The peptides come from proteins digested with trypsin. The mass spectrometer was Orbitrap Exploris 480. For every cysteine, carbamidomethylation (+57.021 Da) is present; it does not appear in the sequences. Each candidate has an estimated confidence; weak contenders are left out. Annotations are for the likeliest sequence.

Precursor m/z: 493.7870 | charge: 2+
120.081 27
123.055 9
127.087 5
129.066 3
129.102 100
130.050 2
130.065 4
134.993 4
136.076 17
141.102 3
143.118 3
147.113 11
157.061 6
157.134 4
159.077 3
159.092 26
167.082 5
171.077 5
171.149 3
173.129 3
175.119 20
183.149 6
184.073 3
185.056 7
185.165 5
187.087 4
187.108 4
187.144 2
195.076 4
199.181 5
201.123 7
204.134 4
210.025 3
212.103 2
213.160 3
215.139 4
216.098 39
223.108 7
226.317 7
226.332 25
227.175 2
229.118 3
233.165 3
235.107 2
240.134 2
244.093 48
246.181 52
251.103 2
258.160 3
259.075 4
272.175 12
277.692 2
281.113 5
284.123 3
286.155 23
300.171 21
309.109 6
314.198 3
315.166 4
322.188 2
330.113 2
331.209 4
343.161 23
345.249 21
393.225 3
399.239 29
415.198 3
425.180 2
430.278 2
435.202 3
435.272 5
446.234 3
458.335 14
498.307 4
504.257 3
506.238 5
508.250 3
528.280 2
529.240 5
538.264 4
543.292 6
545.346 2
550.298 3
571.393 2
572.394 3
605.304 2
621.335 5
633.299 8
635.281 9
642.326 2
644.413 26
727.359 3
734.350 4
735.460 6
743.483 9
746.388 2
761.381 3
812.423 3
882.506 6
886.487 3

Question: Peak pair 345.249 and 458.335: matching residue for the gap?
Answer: Gap: 113.086 | Match: leucine or isoleucine (L/I) | Residue mass: 113.084

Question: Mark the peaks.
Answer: 246.18 (y2+ +KV), 345.25 (y3+ +V), 458.34 (y4+ +L), 644.41 (y5+ +W), 743.48 (y6+ +V), 244.09 (b2+ +NE), 343.16 (b3+ +V), 529.24 (b4+ +W), 642.33 (b5+ +L), 314.20 (y5-NH3++), 216.10 (a2+), 315.17 (a3+), 399.24 (internal VWL), 415.20 (internal EVW), 498.31 (internal VWLV), 528.28 (internal EVWL), 159.09 (immonium W)

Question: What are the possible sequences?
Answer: NEVWLVKV, probability 99%

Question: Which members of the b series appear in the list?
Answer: b2, b3, b4 and b5.

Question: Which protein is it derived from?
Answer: Heme-binding protein 1 (Hebp1, A0A9K3Y6Z3), residues 183 to 190.